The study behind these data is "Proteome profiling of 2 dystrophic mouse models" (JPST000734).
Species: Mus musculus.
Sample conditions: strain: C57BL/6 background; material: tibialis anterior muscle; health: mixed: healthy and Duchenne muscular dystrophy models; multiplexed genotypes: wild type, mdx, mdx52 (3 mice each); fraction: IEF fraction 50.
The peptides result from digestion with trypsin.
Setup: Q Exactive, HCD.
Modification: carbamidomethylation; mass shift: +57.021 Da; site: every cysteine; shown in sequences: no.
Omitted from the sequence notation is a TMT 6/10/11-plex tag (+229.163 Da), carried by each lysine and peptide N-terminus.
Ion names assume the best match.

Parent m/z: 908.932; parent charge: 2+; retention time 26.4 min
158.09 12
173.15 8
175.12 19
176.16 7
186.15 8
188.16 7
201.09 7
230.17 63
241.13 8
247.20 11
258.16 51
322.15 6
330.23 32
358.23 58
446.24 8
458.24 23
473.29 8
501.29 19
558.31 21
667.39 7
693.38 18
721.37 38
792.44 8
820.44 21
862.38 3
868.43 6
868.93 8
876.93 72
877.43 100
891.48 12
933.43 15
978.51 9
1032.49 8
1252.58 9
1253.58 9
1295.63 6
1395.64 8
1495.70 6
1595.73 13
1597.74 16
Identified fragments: y1-NH3 158.09 | y1 175.12 | intact tag 230.17 | y2-CH4SO 258.16 | y2 322.15 | a1 330.23 | b1 358.23 | y4-CH4SO 458.24 | a2 473.29 | b2 501.29 | b3 558.31 | a4 693.38 | b4 721.37 | a5 792.44 | b5 820.44 | y8-CH4SO 862.38 | precursor-CH4SO++ 876.93 | precursor-CH4SO++ 13C 877.43 | b6 891.48 | y9-CH4SO 933.43 | b7 978.51 | y10-CH4SO 1032.49 | y12-CH4SO 1252.58 | y12-CH4SO 13C 1253.58 | b10 1295.63 | y13-CH4SO 1395.64 | b12 1495.70
Best hit: QE[Methyl]GYVASSTEAEM[Oxidation]R (fairly confident)
Theoretical neutral mass: 1815.8512 Da
Matched intensity: 85%
Bond coverage: 10 of 13
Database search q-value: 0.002
Protein: Titin (Ttn, A2ASS6)
Taxon: Mus musculus
Measured neutral mass: 1815.849 Da
Order taken from the database: S8-E10, A11-E12